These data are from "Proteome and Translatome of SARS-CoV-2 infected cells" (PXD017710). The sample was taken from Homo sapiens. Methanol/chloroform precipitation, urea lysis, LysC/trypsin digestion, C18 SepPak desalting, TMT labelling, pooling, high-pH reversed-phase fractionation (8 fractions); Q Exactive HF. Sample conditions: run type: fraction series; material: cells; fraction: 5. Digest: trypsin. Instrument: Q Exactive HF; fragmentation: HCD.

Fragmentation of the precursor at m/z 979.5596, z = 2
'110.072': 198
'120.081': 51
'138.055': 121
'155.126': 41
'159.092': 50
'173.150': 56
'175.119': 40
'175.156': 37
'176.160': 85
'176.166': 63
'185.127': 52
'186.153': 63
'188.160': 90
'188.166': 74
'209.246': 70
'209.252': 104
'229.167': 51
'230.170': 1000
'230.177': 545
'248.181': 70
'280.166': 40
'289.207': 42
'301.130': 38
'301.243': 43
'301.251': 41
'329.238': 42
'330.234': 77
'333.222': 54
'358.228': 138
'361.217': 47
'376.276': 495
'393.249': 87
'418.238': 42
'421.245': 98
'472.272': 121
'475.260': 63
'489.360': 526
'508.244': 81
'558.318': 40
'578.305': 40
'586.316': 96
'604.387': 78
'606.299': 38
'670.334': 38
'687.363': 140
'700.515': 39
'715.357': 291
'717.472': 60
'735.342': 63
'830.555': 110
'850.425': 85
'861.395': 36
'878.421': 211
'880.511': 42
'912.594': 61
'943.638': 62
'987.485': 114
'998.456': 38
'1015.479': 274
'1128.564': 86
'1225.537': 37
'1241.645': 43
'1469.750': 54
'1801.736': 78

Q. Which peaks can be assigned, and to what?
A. [(376.276, "y(1)"), (489.360, "y(2)"), (604.387, "y(3)"), (717.472, "y(4)"), (830.555, "y(5)"), (943.638, "y(6)"), (358.228, "b(1)"), (472.272, "b(2)"), (586.316, "b(3)"), (715.357, "b(4)"), (878.421, "b(5)"), (1015.479, "b(6)"), (508.244, "b(6)(2+)"), (1128.564, "b(7)"), (1241.645, "b(8)"), (1469.750, "b(10)"), (861.395, "b(5)-17"), (998.456, "b(6)-17"), (330.234, "a(1)"), (558.318, "a(3)"), (687.363, "a(4)"), (850.425, "a(5)"), (987.485, "a(6)"), (301.130, "YH internal"), (110.072, "H immonium"), (230.170, "cleaved tag")]

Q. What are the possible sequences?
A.
1) [TMT6plex]-QNNEYHILLDIK[TMT6plex]	confident, 99%

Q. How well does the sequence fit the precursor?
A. Compared with the calculated m/z (979.5592), the error amounts to +0.4 ppm.

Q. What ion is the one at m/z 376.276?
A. The ion y(1) gives the peak at m/z 376.276; it corresponds to the last residue (K), charge 1+.